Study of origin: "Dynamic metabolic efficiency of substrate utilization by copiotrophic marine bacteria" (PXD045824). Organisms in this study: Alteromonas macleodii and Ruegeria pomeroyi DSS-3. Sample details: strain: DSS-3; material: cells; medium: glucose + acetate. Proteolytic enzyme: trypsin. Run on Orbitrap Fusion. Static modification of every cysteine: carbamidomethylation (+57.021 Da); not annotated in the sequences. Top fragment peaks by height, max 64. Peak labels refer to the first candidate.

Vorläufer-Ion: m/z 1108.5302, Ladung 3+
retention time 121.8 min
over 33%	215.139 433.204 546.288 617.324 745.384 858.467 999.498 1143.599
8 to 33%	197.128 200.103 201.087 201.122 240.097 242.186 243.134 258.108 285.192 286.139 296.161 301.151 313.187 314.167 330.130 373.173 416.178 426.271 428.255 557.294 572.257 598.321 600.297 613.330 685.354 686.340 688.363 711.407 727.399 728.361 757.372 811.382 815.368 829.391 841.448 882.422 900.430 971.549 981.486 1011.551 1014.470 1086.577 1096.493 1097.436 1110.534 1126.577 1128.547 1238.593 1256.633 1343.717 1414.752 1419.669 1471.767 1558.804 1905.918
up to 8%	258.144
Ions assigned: 745.38 y8, 433.20 y4, 1143.60 y12, 617.32 y6, 858.47 y9, 546.29 y5, 215.14 a2, 999.50 b9, 1343.72 y14, 313.19 internal LGAA, 900.43 b8, 1128.55 b10, 688.36 y7, 971.55 y10, 243.13 b2, 201.09 internal AE, 200.10 internal GAA, 242.19 internal LK, 728.36 y8-NH3, 1419.67 b12, 258.11 internal EQ, 829.39 b7, 981.49 b9-H2O, 1126.58 y12-NH3, 1086.58 y11, 416.18 y4-NH3, 811.38 b7-H2O, 572.26 b5, 330.13 internal AEE, 1471.77 y16, 1238.59 b11-H2O, 286.14 internal LGD, 1558.80 y17, 296.16 b3-H2O, 882.42 b8-H2O, 841.45 y9-NH3, 301.15 internal KGD, 373.17 internal SLGD, 600.30 y6-NH3, 1414.75 y15, 201.12 internal SL, 240.10 internal EQ-H2O, 1110.53 b10-H2O, 258.14 internal EK
Ranking:
1. EIAEEKEAVEQYGSSDSGASLGDILGAALKGDN (very strong)
PTMs: none | Elemental formula: C139H223N37O57 | Calculated mass: 3322.5689 Da | Precursor error: -0.0 ppm | Explained intensity: 81% | Backbone bonds with an ion: 20 of 32 | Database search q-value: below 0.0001 | Protein: 30S ribosomal protein S1 (rpsA, Q5LVA0) | Residues: 526-558 | Organism: Ruegeria pomeroyi | Residues whose order the peaks leave open: E1-I2, A3-E5, K6-E7, Q11-Y12, G13-D16, S20-L21, K30-N33